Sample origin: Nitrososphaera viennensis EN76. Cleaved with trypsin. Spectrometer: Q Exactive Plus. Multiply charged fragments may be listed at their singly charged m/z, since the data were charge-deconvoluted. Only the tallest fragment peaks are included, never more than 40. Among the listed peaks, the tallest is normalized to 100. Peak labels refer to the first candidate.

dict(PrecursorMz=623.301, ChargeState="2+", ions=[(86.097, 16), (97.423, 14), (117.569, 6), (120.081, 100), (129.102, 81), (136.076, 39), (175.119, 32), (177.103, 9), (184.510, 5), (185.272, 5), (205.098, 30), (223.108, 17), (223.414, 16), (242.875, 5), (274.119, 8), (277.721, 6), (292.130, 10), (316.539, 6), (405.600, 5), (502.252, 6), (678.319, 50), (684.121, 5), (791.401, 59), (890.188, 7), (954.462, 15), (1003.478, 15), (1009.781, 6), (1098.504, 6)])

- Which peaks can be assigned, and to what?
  {"y1": 175.119, "y5": 678.319, "y6": 791.401, "y7": 954.462, "y9": 1098.504, "b2": 205.098, "b3": 292.130, "b3-H2O": 274.119, "a2": 177.103, "imm L/I": 86.097, "imm F": 120.081, "imm Y": 136.076}

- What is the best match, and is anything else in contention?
  FGSYLDEMKR (very high)

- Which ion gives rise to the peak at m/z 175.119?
  You are looking at y1 at m/z 175.119, which corresponds to the last residue (R), charge 1+.

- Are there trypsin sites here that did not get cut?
  After K9; 1 in total.

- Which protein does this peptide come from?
  Uncharacterized protein (NVIE_017410, A0A060HKK3), residues 129 to 138.

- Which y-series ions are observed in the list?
  y1, y5, y6, y7 and y9.